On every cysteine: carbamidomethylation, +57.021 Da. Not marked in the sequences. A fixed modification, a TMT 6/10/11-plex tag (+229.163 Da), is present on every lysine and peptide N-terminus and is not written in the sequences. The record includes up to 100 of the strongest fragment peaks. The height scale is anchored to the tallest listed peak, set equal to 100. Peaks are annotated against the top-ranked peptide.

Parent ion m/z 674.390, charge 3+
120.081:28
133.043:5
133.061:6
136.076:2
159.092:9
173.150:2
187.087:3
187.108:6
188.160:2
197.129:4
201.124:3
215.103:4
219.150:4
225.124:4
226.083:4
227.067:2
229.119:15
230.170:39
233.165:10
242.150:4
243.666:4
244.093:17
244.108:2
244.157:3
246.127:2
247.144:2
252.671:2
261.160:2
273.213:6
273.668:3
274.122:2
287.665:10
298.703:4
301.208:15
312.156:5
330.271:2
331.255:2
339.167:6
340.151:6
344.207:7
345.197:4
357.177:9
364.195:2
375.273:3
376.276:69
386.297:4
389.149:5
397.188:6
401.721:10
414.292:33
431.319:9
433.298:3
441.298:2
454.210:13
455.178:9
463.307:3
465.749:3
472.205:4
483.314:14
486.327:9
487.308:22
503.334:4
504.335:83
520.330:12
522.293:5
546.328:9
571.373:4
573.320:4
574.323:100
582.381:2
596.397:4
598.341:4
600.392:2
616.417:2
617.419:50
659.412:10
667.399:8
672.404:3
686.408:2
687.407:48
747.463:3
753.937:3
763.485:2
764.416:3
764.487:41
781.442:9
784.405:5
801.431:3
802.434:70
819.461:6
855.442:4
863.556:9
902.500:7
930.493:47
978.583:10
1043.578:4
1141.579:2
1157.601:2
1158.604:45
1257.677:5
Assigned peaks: 120.081 -> imm. F; 133.043 -> imm. C(cam); 187.108 -> internal DV-CO; 201.124 -> internal ID-CO; 215.103 -> internal DV; 219.150 -> internal VF-CO; 229.119 -> internal ID; 230.170 -> whole tag; 233.165 -> internal FL-CO; 242.150 -> internal QL; 244.093 -> internal DQ; 244.157 -> y2-NH3(2+); 246.127 -> internal LC-CO; 247.144 -> internal VF; 252.671 -> y2(2+); 261.160 -> internal FL; 273.213 -> a1; 274.122 -> internal LC; 301.208 -> b1; 357.177 -> internal IDQ; 376.276 -> y1; 386.297 -> a2; 389.149 -> internal CID; 414.292 -> b2; 472.205 -> internal DQLD; 486.327 -> y2-H2O; 487.308 -> y2-NH3; 504.335 -> y2; 574.323 -> b3; 600.392 -> y3-NH3; 617.419 -> y3; 659.412 -> a4; 687.407 -> b4; 747.463 -> y4-NH3; 764.487 -> y4; 802.434 -> b5; 863.556 -> y5; 902.500 -> a6; 930.493 -> b6; 978.583 -> y6; 1043.578 -> b7; 1141.579 -> b8-NH3; 1158.604 -> b8; 1257.677 -> b9
ID: ALCIDQLDVFLQK
Probability: 99%
PTMs: only the fixed ones; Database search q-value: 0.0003; Taxon: Homo sapiens; Residues whose order the peaks leave open: none

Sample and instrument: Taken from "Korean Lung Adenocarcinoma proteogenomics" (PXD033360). Organism(s): Homo sapiens. Proteins were subjected to digestion with trypsin. Spectra were recorded on Q Exactive using HCD fragmentation.